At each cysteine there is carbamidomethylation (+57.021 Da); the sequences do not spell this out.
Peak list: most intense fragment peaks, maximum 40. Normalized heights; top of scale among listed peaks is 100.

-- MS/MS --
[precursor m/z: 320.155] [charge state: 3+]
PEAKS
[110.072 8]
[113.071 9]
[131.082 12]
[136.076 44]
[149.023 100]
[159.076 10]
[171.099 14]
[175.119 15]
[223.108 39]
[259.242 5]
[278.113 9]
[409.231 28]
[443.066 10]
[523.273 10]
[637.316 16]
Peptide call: ASYNNPHR, 99%
PTMs: none; Explained intensity: 46%; Bonds covered: 5 of 7; Protein: UV excision repair protein RAD23 (Rad23a, A6IY71); Position in protein: 186-193; Measured neutral mass: 957.443 Da
Fragment ions:
Imm-H 110.072
a2 131.082
Imm-Y 136.076
b2 159.076
y1 175.119
internal YN 278.113
y3 409.231
y4 523.273
y5 637.316

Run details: Taxon: Rattus norvegicus. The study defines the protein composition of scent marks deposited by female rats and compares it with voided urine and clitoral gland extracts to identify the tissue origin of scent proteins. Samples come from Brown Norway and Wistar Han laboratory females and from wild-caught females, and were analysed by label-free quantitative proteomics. Enzyme: trypsin.